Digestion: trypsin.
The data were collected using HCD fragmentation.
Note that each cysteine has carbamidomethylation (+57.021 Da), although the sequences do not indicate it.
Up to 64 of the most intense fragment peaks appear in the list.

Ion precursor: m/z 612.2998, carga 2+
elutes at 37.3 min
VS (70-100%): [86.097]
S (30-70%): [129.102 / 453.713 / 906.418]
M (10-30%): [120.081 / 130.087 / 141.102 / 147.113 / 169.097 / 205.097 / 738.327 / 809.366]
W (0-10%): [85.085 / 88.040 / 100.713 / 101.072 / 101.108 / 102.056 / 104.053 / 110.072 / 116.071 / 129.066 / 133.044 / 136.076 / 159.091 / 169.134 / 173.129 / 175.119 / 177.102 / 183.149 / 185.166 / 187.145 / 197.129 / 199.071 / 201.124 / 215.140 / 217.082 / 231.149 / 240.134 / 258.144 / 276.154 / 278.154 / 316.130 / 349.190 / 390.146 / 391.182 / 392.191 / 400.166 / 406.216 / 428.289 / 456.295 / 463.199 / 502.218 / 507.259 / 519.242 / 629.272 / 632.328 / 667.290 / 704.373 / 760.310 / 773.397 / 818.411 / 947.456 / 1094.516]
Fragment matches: 86.10 = immonium L/I; 906.42 = y9; 453.71 = y9^2; 129.10 = y1-H2O; 120.08 = immonium F; 738.33 = y7; 147.11 = y1; 809.37 = y8; 205.10 = b2; 169.10 = internal PA; 141.10 = internal PA-CO; 130.09 = y1-NH3; 240.13 = internal PAA; 667.29 = y6; 507.26 = y5; 177.10 = a2; 101.07 = internal GA-CO; 278.15 = y2; 104.05 = immonium M; 101.11 = immonium K; 406.22 = y4; 400.17 = internal PAAC; 133.04 = immonium C(cam); 390.15 = internal ACTG; 129.07 = internal GA; 349.19 = y3
Sequence: FGIPAACTGAMK
Confidence: firm, 99%
Could also be: n/a
Mods: only the fixed ones
Molecular formula: C53H86N14O15S2
Theoretical neutral mass: 1222.5839 Da
Precursor mass error: +1.0 ppm
Intensity explained: 75%
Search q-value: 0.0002
Precursor neutral mass: 1222.585 Da